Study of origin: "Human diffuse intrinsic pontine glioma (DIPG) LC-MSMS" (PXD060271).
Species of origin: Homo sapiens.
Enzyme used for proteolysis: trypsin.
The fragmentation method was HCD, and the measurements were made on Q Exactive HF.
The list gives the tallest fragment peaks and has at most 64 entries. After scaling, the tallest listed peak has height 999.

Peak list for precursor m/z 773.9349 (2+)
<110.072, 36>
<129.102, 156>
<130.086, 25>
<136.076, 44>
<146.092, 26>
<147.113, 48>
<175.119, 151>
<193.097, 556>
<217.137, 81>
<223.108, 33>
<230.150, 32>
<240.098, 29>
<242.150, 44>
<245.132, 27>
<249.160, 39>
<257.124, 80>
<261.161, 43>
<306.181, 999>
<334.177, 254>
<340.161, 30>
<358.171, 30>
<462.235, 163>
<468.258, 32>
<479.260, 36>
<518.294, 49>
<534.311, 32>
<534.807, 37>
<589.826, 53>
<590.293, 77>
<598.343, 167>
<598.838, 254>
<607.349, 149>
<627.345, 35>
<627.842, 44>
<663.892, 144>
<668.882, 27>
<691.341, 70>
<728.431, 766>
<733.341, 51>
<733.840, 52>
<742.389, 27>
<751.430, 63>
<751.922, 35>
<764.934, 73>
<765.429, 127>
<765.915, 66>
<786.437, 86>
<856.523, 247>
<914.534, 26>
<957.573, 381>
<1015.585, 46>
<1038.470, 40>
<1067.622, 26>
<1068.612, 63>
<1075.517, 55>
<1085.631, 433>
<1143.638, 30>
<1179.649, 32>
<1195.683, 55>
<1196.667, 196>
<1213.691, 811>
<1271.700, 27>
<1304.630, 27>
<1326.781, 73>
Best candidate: [Carbamidomethyl]-YIQQTKPLTLER
Confidence: 0.80
Precursor neutral mass: 1545.855 Da
Explained peaks:
<110.072, 36> [?]
<129.102, 156> [?]
<130.086, 25> [?]
<136.076, 44> [Imm-Y]
<146.092, 26> [?]
<147.113, 48> [?]
<175.119, 151> [y1]
<193.097, 556> [a1]
<217.137, 81> [?]
<223.108, 33> [?]
<230.150, 32> [TK internal]
<240.098, 29> [?]
<242.150, 44> [IQ internal]
<245.132, 27> [?]
<249.160, 39> [?]
<257.124, 80> [QQ internal]
<261.161, 43> [?]
<306.181, 999> [a2]
<334.177, 254> [b2]
<340.161, 30> [QQT-H2O internal]
<358.171, 30> [QQT internal]
<462.235, 163> [b3]
<468.258, 32> [?]
<479.260, 36> [?]
<518.294, 49> [y4]
<534.311, 32> [y9-H2O^2]
<534.807, 37> [y9-NH3^2]
<589.826, 53> [?]
<590.293, 77> [b4]
<598.343, 167> [y10-H2O^2]
<598.838, 254> [y10-NH3^2]
<607.349, 149> [y10^2]
<627.345, 35> [?]
<627.842, 44> [?]
<663.892, 144> [y11^2]
<668.882, 27> [?]
<691.341, 70> [b5]
<728.431, 766> [y6]
<733.341, 51> [?]
<733.840, 52> [?]
<742.389, 27> [?]
<751.430, 63> [?]
<751.922, 35> [?]
<764.934, 73> [precursor-H2O^2]
<765.429, 127> [precursor-H2O^2 M+1]
<765.915, 66> [?]
<786.437, 86> [?]
<856.523, 247> [y7]
<914.534, 26> [?]
<957.573, 381> [y8]
<1015.585, 46> [?]
<1038.470, 40> [?]
<1067.622, 26> [y9-H2O]
<1068.612, 63> [y9-NH3]
<1075.517, 55> [?]
<1085.631, 433> [y9]
<1143.638, 30> [?]
<1179.649, 32> [?]
<1195.683, 55> [y10-H2O]
<1196.667, 196> [y10-NH3]
<1213.691, 811> [y10]
<1271.700, 27> [?]
<1304.630, 27> [?]
<1326.781, 73> [y11]